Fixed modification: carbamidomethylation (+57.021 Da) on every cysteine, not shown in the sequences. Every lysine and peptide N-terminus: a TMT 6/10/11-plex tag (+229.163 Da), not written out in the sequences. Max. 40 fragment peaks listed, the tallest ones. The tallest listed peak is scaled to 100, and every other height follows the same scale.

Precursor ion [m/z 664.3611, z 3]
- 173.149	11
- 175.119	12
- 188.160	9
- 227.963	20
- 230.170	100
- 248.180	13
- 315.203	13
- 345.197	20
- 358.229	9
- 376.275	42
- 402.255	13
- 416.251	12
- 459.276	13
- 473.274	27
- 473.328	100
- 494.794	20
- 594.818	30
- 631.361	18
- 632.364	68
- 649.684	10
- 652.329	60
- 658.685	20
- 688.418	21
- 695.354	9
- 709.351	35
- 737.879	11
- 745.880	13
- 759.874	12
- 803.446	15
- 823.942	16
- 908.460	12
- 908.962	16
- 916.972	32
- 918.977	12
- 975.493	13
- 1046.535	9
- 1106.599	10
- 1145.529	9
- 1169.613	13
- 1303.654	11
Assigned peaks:
376.275,y1 +K
473.328,y2 +P
688.418,y4 +NT
803.446,y5 +D
975.493,y7 +GD
1046.535,y8 +A
823.942,y11 2+ +KEN
345.197,b1 +D
416.251,b3 2+ +KE
473.274,b4 2+ +N
594.818,b7 2+ +AGD
1303.654,b8 +D
652.329,b8 2+
709.351,b9 2+ +N
759.874,b10 2+ +T
658.685,p-NH3 3+
230.170,tag ion
Best match: DKENAGDDNTPK, firm, 99%
Modified residues: only the fixed ones | Formula: C75[13C]12H142N19[15N]3O30 | Theoretical neutral mass: 1990.0576 Da | Error: +2.0 ppm | Cleavages seen: 9 of 11 | Organism: Drosophila melanogaster | Observed mass: 1990.061 Da | Residues the ladder does not order: K2-E3, G6-D7

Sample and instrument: The sample was obtained from Drosophila melanogaster. Sample details: material: embryos; time: 18-24 h after egg laying; extract: anti-HA immunoprecipitation; mixed conditions: BRWD3-HA IP and Oregon-R control IP, 3 replicates each. Digestion of the proteins employed trypsin. Acquisition details: instrument Orbitrap Fusion, fragmentation HCD.